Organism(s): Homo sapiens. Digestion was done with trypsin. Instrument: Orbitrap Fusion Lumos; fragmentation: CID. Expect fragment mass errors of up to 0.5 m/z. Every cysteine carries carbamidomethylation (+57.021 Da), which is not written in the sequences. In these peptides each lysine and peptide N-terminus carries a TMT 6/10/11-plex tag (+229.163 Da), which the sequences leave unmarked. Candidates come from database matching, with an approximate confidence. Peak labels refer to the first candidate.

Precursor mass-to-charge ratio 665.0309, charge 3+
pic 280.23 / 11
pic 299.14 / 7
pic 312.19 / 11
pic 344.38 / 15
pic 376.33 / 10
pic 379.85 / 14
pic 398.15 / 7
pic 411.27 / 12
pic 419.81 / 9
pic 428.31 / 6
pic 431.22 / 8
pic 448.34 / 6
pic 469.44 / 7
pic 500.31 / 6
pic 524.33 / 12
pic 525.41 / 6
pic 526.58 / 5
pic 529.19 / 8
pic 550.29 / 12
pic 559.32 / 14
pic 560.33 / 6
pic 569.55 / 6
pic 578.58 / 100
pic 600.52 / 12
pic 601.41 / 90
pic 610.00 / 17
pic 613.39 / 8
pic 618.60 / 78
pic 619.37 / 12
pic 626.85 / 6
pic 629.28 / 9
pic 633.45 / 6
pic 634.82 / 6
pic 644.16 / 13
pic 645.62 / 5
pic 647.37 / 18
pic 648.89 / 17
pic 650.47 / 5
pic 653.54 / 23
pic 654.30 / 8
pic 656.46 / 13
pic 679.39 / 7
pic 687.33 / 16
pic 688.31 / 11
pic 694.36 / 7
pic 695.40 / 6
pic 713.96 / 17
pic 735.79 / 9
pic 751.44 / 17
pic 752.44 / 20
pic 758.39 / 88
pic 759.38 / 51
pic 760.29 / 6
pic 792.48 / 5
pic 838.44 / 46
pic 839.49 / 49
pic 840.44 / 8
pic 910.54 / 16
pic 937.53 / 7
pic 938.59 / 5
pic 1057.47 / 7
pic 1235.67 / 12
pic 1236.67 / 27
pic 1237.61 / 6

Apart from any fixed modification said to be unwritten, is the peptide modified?
The answer is no.

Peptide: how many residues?
A total of 18 residues.

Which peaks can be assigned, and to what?
312.19 = y2 | 411.27 = y3 | 524.33 = y4 | 694.36 = y6 | 751.44 = y7 | 376.33 = y7^2 | 838.44 = y8 | 419.81 = y8^2 | 937.53 = y9 | 469.44 = y9^2 | 1235.67 = y12 | 618.60 = y12^2 | 431.22 = b3 | 559.32 = b4 | 687.33 = b5 | 344.38 = b5^2 | 758.39 = b6 | 578.58 = b10^2 | 650.47 = b12^2 | 735.79 = b14^2 | 525.41 = y4+i | 560.33 = b4+i | 759.38 = b6+i | 938.59 = y9+i

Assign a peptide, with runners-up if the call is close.
GSGQQAPSNVSGGLLVHR - confident, 99%

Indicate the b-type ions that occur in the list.
b3, b4, b5, b6, b10, b12 and b14.